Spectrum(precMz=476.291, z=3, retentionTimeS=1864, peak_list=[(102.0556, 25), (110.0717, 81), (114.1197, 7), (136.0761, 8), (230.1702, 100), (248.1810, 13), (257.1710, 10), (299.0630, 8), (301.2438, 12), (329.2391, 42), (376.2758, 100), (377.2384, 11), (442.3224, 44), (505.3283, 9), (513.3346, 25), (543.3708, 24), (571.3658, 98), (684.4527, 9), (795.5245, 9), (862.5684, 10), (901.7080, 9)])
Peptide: (tmt)-VLELTEHK(tmt) (firm)
Monoisotopic mass: 1425.8597 Da
Matched intensity: 87%
Bond coverage: 6 of 7
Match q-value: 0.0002
Protein: Heterogeneous nuclear ribonucleoprotein D-like isoform X1 (hnrnpdl, A0AC58GJC7)
Position in protein: 87-94
Taxon: Danio rerio
Precursor neutral mass: 1425.851 Da
Identified fragments: 102.06 [Imm-E], 110.07 [Imm-H], 230.17 [whole tag], 257.17 [y2++], 301.24 [a1], 329.24 [b1], 376.28 [y1], 442.32 [b2], 513.33 [y2], 543.37 [a3], 571.37 [b3], 684.45 [b4]

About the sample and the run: The origin of the sample is Danio rerio. The sample: material: testis; time: 21 days exposure. For digestion, trypsin was used. Spectrometer: Q Exactive.